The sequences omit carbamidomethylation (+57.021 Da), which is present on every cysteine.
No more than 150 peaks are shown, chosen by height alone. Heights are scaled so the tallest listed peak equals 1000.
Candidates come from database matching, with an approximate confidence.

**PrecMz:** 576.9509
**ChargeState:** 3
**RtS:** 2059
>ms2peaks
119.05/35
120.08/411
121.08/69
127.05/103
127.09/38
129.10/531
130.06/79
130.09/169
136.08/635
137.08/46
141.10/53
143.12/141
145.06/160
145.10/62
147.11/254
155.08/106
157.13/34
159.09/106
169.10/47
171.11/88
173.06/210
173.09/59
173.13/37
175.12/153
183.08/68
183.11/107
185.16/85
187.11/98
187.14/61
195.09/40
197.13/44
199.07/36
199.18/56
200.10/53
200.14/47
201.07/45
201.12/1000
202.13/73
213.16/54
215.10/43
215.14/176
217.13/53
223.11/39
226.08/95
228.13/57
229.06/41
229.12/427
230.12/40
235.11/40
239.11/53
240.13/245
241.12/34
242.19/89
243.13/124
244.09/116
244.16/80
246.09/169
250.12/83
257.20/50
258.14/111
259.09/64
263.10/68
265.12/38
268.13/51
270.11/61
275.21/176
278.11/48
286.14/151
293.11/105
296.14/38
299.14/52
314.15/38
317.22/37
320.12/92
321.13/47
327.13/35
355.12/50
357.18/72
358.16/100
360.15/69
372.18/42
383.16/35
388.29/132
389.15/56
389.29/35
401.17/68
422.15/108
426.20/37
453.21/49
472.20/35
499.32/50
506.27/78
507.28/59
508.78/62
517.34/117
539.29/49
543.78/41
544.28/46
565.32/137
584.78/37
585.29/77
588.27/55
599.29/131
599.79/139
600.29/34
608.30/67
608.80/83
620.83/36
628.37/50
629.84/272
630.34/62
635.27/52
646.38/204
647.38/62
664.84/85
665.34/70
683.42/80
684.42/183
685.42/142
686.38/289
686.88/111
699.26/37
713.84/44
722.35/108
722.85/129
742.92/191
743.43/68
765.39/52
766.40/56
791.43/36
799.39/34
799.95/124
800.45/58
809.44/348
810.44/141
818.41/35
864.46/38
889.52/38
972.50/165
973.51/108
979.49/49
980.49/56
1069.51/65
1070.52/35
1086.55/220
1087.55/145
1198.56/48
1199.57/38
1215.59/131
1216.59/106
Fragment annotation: y(1)-H2O+ at 129.10; y(1)-NH3+ at 130.09; immonium Y at 136.08; immonium Y 13C at 137.08; a(2)+ at 145.06; y(1)+ at 147.11; b(2)+ at 173.06; y(2)-H2O+ at 257.20; a(3)+ at 258.14; b(3)-H2O+ at 268.13; y(2)+ at 275.21; b(3)+ at 286.14; int(LEN) at 357.18; int(DLE) at 358.16; int(EEL) at 372.18; b(4)-H2O+ at 383.16; y(3)+ at 388.29; y(3)+ 13C at 389.29; b(4)+ at 401.17; int(YEE) at 422.15; int(DLEN) at 472.20; y(4)-H2O+ at 499.32; y(4)+ at 517.34; y(8)++ at 543.78; y(8)++ 13C at 544.28; y(9)-H2O++ at 599.29; y(9)-H2O++ 13C at 599.79; y(9)++ at 608.30; y(9)++ 13C at 608.80; y(5)-H2O+ at 628.37; y(5)+ at 646.38; y(5)+ 13C at 647.38; y(10)++ at 664.84; y(10)++ 13C at 665.34; y(11)-NH3++ at 713.84; y(11)++ at 722.35; y(11)++ 13C at 722.85; y(6)-H2O+ at 791.43; y(6)+ at 809.44; y(6)+ 13C at 810.44; y(7)+ at 972.50; y(7)+ 13C at 973.51; y(8)-NH3+ at 1069.51; y(8)-NH3+ 13C at 1070.52; y(8)+ at 1086.55; y(8)+ 13C at 1087.55; y(9)-NH3+ at 1198.56; y(9)-NH3+ 13C at 1199.57; y(9)+ at 1215.59; y(9)+ 13C at 1216.59
Hits:
- DGLDLENYYEELKK: secure
Modified residues: none
Formula: C77H117N17O28
Theoretical neutral mass: 1727.8254 Da
Error: +3.2 ppm
Matched intensity: 40%
Measured neutral mass: 1727.831 Da
Residues the ladder does not order: D1-G2

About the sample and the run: Protease used: trypsin. Spectra were recorded on Q Exactive using HCD fragmentation.